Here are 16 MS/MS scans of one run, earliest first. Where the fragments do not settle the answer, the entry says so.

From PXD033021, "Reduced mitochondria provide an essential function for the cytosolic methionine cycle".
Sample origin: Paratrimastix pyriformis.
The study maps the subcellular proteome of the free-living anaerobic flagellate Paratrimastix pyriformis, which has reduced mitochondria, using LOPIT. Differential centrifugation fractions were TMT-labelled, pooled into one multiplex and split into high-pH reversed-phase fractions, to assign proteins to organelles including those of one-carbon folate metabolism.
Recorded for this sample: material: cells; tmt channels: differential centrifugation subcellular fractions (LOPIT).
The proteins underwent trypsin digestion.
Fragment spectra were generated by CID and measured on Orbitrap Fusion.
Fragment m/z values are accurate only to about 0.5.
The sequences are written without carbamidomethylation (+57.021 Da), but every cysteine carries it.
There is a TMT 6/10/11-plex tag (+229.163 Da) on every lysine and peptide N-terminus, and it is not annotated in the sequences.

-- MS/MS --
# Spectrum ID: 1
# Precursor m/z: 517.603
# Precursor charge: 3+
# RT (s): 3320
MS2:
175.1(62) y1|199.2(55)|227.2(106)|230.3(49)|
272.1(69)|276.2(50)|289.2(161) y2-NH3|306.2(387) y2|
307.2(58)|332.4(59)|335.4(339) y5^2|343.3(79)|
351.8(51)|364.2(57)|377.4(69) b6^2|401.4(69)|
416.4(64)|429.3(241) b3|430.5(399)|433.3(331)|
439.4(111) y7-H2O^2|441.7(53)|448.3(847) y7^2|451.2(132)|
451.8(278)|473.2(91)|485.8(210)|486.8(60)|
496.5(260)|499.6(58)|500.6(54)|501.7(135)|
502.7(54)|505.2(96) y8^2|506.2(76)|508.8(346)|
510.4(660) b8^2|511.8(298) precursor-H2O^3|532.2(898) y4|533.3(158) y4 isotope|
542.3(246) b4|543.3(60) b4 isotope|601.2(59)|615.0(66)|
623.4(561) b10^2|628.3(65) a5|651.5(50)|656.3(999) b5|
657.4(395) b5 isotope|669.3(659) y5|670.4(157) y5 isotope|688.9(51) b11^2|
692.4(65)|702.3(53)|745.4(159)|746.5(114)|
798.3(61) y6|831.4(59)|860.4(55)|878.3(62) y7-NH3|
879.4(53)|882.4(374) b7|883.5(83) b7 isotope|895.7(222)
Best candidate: AGALNPEHPQ(deam)MR (firm)

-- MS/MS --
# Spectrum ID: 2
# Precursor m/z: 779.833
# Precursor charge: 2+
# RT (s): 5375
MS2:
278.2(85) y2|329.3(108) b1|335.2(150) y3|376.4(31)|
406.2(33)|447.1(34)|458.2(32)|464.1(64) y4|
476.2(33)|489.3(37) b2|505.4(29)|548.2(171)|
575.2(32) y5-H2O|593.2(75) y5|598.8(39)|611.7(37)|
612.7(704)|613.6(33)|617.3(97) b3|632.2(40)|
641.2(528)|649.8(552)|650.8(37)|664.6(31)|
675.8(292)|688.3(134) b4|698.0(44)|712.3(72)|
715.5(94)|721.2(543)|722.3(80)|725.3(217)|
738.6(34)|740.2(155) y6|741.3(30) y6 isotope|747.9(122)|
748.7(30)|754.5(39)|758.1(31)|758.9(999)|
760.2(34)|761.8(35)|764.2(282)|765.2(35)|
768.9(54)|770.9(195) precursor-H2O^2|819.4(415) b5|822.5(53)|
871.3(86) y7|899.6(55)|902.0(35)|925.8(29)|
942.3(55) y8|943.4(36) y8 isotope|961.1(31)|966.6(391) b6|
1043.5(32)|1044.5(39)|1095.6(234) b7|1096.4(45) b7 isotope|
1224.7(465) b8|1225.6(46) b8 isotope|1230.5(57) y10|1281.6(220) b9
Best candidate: VCQAMM(ox)EQ(deam)GCV (firm)
Species: Paratrimastix pyriformis

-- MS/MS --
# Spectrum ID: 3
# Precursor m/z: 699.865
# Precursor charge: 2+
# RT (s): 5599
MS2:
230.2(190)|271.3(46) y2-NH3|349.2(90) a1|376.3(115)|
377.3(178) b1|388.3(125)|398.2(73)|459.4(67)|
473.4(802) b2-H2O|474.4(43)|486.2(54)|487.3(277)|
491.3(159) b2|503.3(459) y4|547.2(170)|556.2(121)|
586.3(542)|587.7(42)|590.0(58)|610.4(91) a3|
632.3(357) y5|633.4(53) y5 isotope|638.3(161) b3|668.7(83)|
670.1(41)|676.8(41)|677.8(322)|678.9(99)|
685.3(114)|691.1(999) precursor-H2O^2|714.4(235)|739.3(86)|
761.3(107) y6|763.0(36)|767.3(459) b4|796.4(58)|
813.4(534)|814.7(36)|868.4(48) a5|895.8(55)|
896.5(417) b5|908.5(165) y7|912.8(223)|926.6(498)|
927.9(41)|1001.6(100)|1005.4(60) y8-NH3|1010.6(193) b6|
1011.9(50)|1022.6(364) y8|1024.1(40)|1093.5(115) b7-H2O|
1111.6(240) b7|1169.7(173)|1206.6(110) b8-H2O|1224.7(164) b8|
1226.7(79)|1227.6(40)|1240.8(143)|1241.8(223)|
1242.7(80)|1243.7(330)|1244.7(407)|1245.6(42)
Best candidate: FNFQ(deam)ENTIR (firm)
Species: Paratrimastix pyriformis

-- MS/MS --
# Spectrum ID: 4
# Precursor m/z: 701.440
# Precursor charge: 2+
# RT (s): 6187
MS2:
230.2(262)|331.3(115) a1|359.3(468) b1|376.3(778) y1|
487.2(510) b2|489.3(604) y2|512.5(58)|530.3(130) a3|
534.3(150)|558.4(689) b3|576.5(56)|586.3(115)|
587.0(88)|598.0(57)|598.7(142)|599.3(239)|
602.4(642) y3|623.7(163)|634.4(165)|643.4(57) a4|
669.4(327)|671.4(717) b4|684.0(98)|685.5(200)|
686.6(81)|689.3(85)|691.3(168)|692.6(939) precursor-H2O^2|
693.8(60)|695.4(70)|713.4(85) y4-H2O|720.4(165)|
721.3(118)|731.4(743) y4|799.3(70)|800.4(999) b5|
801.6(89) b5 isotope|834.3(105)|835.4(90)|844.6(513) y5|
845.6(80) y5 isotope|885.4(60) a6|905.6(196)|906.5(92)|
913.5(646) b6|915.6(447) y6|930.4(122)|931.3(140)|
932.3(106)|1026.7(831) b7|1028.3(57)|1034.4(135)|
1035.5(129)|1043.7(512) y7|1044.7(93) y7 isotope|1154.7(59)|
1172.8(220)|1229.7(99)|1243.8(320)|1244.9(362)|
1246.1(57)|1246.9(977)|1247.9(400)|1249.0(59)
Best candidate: EQAIELLK (firm)

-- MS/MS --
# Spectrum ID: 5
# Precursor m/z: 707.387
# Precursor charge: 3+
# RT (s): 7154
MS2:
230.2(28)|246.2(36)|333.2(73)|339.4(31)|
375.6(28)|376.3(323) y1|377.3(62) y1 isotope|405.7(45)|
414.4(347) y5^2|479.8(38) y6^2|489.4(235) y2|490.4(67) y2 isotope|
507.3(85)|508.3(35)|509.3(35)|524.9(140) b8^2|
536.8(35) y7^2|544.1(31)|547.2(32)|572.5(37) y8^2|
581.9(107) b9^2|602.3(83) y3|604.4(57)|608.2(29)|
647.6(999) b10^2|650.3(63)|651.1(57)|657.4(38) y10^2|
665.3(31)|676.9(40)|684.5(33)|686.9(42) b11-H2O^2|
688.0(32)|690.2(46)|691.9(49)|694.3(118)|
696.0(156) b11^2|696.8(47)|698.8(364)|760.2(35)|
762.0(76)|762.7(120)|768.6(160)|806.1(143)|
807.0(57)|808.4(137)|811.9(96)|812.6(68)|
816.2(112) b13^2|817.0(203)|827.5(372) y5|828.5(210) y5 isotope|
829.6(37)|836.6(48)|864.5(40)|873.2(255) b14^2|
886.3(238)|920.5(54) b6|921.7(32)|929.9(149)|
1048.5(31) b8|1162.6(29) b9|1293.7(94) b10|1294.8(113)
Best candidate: VASCCLGANMPQLLK (firm)

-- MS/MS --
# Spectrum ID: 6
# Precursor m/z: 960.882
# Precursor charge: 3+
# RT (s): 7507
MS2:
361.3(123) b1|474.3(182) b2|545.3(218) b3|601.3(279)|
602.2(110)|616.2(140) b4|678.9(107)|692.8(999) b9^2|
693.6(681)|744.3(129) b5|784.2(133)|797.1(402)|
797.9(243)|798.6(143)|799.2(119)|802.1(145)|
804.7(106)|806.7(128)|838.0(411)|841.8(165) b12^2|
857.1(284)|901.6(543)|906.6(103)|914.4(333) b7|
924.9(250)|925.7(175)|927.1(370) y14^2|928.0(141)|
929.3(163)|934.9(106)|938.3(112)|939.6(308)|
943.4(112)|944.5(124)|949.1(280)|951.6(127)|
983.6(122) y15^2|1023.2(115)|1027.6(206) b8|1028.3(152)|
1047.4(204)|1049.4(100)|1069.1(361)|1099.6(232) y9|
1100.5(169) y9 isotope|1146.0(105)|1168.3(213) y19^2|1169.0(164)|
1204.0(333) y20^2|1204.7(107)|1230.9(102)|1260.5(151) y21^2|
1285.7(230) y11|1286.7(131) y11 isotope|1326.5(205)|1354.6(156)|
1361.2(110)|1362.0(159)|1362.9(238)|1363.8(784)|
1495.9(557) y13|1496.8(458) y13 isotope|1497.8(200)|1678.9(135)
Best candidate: MLAAQGLIKPISVNSSQMIYTR as its M+1 isotope (firm)
Species: Paratrimastix pyriformis

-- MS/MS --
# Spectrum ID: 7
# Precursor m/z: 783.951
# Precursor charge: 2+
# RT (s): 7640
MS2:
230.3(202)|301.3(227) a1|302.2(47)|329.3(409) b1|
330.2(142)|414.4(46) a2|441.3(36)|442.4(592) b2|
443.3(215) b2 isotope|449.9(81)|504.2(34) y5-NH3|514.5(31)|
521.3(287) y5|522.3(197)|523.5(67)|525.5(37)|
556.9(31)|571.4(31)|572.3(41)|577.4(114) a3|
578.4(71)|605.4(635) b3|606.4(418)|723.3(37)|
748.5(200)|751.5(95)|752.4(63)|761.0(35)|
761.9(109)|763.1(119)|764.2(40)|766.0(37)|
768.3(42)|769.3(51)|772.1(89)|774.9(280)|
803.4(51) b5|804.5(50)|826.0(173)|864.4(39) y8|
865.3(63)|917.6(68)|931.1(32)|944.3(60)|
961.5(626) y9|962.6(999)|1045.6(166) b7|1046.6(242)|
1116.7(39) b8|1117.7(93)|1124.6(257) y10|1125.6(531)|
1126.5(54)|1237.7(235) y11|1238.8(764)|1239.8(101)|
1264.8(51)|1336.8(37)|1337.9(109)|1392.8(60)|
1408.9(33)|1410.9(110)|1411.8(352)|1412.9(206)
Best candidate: VLYPTLEAFGAR as its M+1 isotope (firm)
Species: Paratrimastix pyriformis

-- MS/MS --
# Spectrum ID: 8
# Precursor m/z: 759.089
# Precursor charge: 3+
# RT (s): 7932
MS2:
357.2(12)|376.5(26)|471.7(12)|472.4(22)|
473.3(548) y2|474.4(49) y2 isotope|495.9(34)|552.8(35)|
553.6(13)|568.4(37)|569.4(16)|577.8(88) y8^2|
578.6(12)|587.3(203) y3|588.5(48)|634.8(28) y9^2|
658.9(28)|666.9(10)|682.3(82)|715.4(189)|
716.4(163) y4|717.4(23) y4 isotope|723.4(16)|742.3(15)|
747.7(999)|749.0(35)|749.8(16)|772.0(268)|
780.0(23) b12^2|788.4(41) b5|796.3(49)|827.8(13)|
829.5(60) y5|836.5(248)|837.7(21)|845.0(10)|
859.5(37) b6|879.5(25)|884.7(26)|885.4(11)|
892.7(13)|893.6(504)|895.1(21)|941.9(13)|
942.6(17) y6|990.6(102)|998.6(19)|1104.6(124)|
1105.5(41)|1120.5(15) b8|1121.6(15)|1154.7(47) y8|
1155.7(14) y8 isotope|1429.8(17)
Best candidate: QVMSLAM(ox)NPDLLENPK as its M+1 isotope (good)
Species: Paratrimastix pyriformis

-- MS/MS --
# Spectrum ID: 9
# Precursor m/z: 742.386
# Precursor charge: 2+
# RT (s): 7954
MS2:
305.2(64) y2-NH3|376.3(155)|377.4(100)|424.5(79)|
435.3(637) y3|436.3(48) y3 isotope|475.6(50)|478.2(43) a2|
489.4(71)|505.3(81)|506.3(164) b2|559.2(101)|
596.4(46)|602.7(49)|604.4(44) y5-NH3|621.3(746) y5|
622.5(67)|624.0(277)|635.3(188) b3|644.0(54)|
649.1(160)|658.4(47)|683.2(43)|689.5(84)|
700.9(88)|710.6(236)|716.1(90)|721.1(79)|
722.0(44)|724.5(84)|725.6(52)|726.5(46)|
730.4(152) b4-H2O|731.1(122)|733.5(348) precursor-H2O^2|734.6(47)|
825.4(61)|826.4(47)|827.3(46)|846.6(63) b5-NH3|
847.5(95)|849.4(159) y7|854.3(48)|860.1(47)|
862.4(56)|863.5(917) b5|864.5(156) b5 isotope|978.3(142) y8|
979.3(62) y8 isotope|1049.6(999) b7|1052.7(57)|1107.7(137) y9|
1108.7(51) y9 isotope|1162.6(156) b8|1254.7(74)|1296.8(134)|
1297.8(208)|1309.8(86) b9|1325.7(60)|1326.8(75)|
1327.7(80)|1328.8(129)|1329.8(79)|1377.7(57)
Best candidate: FEEIN(deam)ADLFR (tentative) or FEELN(deam)ADLFR (tentative)

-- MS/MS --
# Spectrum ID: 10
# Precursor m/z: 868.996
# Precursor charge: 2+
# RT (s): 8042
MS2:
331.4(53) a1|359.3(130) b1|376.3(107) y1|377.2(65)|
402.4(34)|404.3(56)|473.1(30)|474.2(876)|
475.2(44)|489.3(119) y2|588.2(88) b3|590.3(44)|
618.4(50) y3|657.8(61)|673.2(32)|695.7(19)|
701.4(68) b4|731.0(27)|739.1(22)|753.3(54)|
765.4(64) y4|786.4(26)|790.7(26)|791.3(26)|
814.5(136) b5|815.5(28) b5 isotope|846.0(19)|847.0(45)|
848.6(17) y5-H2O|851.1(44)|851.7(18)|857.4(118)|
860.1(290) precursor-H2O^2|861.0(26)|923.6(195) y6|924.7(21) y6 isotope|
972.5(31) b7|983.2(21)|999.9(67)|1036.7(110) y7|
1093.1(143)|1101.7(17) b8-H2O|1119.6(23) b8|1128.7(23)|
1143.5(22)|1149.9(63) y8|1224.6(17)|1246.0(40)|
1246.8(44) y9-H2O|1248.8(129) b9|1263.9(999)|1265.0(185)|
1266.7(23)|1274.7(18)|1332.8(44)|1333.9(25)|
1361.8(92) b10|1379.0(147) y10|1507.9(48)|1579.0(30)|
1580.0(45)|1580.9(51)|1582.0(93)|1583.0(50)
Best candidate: ENN(deam)LLGTFELK (tentative) or EN(deam)NLLGTFELK (tentative)

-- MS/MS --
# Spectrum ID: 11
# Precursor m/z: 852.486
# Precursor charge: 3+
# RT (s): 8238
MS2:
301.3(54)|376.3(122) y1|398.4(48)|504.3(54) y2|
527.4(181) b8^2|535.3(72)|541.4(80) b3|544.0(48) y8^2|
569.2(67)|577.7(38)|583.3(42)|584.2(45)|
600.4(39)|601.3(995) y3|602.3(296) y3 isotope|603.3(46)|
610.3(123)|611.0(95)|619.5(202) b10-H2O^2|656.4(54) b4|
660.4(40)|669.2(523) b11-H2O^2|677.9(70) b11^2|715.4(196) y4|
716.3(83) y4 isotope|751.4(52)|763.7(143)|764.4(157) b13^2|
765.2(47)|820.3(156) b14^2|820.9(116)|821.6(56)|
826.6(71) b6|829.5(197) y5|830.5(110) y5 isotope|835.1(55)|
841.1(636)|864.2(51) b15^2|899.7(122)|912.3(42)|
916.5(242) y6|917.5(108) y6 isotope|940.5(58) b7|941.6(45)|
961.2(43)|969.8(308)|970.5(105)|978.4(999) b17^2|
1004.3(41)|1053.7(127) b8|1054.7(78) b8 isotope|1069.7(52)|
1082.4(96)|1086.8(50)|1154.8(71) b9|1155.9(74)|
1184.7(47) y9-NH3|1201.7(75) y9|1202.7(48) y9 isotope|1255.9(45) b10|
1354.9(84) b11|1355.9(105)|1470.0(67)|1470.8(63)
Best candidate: VVLN(deam)GLNLTTVDGLSNNPQK (good)
Species: Paratrimastix pyriformis

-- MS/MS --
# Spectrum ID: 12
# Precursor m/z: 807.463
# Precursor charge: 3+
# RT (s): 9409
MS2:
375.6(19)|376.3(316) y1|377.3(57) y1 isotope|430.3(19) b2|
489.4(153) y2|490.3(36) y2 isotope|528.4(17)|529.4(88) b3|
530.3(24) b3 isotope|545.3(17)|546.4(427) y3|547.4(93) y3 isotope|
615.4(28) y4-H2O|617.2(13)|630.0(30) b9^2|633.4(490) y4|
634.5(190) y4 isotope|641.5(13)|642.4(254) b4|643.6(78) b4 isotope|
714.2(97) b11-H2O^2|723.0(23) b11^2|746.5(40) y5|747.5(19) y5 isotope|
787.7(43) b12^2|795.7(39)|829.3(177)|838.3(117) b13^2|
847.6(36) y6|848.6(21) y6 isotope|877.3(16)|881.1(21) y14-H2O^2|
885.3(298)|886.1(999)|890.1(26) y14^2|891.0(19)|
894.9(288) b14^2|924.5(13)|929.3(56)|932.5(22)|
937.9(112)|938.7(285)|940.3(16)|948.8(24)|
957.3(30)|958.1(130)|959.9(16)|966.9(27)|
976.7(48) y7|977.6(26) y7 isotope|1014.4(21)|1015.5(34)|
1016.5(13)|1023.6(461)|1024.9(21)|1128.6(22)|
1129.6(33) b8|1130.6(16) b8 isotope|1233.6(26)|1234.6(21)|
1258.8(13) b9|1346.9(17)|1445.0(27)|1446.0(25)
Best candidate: SIVLPFN(deam)QESVETISGLK (tentative) or SIVLPFNQ(deam)ESVETISGLK (tentative)
Species: Paratrimastix pyriformis

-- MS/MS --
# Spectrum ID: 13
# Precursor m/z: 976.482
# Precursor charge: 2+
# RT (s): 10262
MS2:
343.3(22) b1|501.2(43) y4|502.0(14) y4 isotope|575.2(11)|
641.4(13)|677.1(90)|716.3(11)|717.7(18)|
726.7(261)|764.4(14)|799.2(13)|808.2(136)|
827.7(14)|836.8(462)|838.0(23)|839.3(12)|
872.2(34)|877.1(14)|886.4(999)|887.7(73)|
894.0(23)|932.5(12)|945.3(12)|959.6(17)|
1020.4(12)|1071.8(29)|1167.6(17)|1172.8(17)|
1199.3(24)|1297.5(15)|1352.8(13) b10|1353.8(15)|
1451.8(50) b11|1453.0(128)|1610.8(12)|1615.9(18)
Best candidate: LPFEESSFDAVYGVY (good)
Species: Paratrimastix pyriformis

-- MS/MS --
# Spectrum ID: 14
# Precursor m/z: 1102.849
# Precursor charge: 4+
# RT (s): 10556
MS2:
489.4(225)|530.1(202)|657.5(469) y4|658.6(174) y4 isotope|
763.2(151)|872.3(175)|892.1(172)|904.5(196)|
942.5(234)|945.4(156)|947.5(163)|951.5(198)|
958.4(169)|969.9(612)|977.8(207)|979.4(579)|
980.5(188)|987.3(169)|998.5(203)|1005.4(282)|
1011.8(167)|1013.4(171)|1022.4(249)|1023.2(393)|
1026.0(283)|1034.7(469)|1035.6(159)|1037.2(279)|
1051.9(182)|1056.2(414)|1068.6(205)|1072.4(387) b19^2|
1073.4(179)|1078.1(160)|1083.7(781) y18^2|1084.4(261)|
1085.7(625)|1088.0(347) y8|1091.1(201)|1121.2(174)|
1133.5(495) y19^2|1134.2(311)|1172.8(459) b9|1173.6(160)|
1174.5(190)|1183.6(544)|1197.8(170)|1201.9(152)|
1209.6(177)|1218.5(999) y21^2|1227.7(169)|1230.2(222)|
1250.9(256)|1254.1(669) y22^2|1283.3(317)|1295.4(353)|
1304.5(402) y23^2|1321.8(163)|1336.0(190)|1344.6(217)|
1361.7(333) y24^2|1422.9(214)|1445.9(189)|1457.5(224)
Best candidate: DVTGTENLISQLDANTAAVVVQNPTVFGHVIDMAPLAK as its M+1 isotope (fair)

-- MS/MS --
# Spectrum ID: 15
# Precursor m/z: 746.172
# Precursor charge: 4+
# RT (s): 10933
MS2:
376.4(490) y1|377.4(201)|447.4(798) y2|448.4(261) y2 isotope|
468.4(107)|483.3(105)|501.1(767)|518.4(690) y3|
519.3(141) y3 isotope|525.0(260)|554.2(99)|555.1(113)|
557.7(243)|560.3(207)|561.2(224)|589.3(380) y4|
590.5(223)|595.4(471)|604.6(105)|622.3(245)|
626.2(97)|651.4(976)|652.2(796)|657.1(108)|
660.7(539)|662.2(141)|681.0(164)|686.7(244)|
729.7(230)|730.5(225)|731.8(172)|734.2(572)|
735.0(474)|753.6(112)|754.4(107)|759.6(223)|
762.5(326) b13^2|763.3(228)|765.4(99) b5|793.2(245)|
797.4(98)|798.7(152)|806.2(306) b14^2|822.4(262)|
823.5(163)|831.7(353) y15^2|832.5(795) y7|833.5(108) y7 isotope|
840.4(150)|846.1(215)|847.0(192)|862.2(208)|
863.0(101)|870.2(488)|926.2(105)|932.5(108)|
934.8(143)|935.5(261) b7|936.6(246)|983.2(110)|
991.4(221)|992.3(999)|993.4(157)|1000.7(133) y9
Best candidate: STSLFLGLASLFGSEELPASGVAAAK (firm)
Species: Paratrimastix pyriformis

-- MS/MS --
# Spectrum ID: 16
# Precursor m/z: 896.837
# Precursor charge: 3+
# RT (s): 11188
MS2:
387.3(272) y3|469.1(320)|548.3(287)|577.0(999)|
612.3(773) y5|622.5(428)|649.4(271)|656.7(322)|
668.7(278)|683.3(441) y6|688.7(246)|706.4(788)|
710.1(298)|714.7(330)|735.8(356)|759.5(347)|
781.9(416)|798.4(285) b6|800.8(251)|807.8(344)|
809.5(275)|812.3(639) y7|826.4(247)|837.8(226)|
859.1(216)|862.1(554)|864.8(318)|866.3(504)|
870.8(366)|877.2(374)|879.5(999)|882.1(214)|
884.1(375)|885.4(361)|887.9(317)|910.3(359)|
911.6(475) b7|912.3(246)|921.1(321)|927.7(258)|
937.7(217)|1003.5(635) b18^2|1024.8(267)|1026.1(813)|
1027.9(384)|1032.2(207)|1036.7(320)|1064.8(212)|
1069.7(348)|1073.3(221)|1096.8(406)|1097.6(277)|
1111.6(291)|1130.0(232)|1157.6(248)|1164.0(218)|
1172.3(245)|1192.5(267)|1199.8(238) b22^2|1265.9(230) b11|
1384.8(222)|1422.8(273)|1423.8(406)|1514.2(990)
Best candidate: IDVVAALLAGLPQTAVNEAPQPDR as its M+1 isotope (tentative) or IDVVAALLAGLPQTAVN(deam)EAPQPDR (tentative)
Species: Paratrimastix pyriformis